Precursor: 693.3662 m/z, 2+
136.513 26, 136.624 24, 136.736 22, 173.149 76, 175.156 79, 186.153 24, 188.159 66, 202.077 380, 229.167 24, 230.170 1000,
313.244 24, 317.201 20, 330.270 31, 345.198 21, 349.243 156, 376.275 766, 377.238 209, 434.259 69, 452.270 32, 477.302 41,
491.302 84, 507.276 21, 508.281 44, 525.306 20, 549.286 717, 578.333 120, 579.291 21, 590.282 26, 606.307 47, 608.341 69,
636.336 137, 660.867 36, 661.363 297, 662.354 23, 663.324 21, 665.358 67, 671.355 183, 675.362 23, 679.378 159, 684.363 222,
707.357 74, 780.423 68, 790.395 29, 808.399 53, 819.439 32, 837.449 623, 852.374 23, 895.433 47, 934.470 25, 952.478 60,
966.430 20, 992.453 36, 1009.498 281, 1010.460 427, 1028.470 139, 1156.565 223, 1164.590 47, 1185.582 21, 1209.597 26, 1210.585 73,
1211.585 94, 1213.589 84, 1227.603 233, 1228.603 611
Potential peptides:
#1 [TMT6plex]-FGDGTTSDK[TMT6plex]: 99%
Elemental formula: C54[13C]8H98N12[15N]2O21 | Calculated monoisotopic mass: 1384.7240 Da | Error: -4.4 ppm | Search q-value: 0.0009 | Order not shown by the fragments: none
Fragment matches:
136.513 26 [n/a], 136.624 24 [n/a], 136.736 22 [n/a], 173.149 76 [n/a], 175.156 79 [n/a], 186.153 24 [n/a], 188.159 66 [n/a], 202.077 380 [n/a], 229.167 24 [n/a], 230.170 1000 [tag ion],
313.244 24 [n/a], 317.201 20 [n/a], 330.270 31 [n/a], 345.198 21 [n/a], 349.243 156 [a1], 376.275 766 [y1], 377.238 209 [b1], 434.259 69 [b2], 452.270 32 [n/a], 477.302 41 [n/a],
491.302 84 [y2], 507.276 21 [n/a], 508.281 44 [n/a], 525.306 20 [n/a], 549.286 717 [b3], 578.333 120 [y3], 579.291 21 [n/a], 590.282 26 [n/a], 606.307 47 [b4], 608.341 69 [n/a],
636.336 137 [n/a], 660.867 36 [n/a], 661.363 297 [n/a], 662.354 23 [y4-NH3], 663.324 21 [n/a], 665.358 67 [n/a], 671.355 183 [n/a], 675.362 23 [n/a], 679.378 159 [y4], 684.363 222 [precursor-H2O++],
707.357 74 [b5], 780.423 68 [y5], 790.395 29 [b6-H2O], 808.399 53 [b6], 819.439 32 [y6-H2O], 837.449 623 [y6], 852.374 23 [n/a], 895.433 47 [b7], 934.470 25 [y7-H2O], 952.478 60 [y7],
966.430 20 [n/a], 992.453 36 [b8-H2O], 1009.498 281 [y8], 1010.460 427 [b8], 1028.470 139 [n/a], 1156.565 223 [n/a], 1164.590 47 [n/a], 1185.582 21 [n/a], 1209.597 26 [n/a], 1210.585 73 [n/a],
1211.585 94 [n/a], 1213.589 84 [n/a], 1227.603 233 [n/a], 1228.603 611 [n/a]

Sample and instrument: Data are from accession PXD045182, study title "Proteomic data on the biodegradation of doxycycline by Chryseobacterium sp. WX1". Derived from Chryseobacterium sp. P567. Conditions of this sample: strain: WX1; material: cells; time: 24 h; medium: doxycycline degradation medium. Proteins were cut into peptides with trypsin. Instrument: Orbitrap Exploris 480 (fragmentation by HCD).